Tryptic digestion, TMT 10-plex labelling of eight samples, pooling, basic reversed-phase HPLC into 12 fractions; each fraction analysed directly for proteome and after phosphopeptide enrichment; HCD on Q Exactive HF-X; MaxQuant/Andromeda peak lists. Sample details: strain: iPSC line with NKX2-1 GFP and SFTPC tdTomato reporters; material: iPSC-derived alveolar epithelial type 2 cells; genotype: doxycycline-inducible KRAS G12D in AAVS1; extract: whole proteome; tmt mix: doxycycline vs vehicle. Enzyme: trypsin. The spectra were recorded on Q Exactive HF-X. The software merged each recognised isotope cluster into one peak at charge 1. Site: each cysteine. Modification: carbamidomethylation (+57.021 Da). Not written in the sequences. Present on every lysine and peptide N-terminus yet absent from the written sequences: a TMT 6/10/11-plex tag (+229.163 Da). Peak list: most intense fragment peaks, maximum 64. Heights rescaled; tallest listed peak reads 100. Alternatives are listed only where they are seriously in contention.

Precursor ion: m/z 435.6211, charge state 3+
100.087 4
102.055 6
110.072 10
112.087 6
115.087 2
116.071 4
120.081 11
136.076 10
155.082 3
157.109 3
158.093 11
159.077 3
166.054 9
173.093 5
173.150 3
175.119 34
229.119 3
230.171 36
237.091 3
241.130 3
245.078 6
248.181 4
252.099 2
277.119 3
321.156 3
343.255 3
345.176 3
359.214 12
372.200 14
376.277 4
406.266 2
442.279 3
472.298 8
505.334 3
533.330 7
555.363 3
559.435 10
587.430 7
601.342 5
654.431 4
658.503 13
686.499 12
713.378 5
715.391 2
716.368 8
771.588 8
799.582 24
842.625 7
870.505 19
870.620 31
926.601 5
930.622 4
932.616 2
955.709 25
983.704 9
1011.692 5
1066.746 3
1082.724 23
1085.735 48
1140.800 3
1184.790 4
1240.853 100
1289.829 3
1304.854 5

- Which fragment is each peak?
  175.119 -> y1 +R | 587.430 -> b1 +K | 686.499 -> b2 +V | 799.582 -> b3 +L | 870.620 -> b4 +A | 983.704 -> b5 +I | 157.109 -> y1-H2O | 158.093 -> y1-NH3 | 442.279 -> y4-CH4SO | 555.363 -> y5-CH4SO | 654.431 -> y6-CH4SO | 1066.746 -> b6-CH4SO | 559.435 -> a1 | 658.503 -> a2 | 771.588 -> a3 | 842.625 -> a4 | 955.709 -> a5 | 1304.854 -> precursor | 112.087 -> R-NH3 immonium | 230.171 -> tag ion

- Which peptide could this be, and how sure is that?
  KVLAIM[Oxidation]R
Reliability: 98%

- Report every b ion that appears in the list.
  b1, b2, b3, b4 and b5.

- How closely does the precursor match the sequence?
  Theory gives m/z 435.6211; the error is then -0.1 ppm.